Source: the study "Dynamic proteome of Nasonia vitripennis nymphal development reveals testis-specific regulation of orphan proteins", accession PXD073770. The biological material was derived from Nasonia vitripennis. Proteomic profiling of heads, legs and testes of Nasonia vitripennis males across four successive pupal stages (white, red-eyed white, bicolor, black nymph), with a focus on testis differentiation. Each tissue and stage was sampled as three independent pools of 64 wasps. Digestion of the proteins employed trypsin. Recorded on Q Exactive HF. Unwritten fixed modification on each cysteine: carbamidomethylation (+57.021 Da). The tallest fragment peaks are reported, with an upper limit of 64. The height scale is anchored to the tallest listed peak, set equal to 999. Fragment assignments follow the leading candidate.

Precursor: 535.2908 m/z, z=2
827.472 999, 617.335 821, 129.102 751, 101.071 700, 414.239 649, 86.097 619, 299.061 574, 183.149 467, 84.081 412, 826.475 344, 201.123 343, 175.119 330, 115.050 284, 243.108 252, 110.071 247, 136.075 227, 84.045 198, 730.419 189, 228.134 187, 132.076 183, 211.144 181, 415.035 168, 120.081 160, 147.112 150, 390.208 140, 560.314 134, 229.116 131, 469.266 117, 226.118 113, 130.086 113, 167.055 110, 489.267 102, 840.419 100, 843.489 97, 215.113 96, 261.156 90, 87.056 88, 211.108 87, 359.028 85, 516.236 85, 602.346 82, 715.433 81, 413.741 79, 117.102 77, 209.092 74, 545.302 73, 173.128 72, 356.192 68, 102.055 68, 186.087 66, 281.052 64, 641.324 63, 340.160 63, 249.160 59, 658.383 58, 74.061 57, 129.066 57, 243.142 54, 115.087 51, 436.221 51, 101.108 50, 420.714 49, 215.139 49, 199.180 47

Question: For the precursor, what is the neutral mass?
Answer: That works out to 1068.567 Da: (m/z − 1.00728) × 2.

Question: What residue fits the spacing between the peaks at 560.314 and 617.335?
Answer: A difference of 57.021 is observed; it matches glycine (G), residue mass 57.021.

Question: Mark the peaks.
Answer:
84.045	imm. Q-NH3
86.097	imm. L/I
87.056	a2
101.071	imm. Q
115.050	b2
175.119	y1
215.113	a3
228.134	internal-IGG
243.108	b3
340.160	b4
390.208	y4
414.239	y9 2+
436.221	b5-NH3
469.266	y10-H2O 2+
560.314	y6
617.335	y7
730.419	y8
827.472	y9

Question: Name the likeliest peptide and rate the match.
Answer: GGQPIGGLGSAR
Confidence in the match: 0.99
Other candidates: none close

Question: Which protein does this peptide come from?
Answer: Myosin heavy chain, non-muscle (A0A7M7PWB7), residues 1969 to 1980 (other genes whose proteins hold it: 3).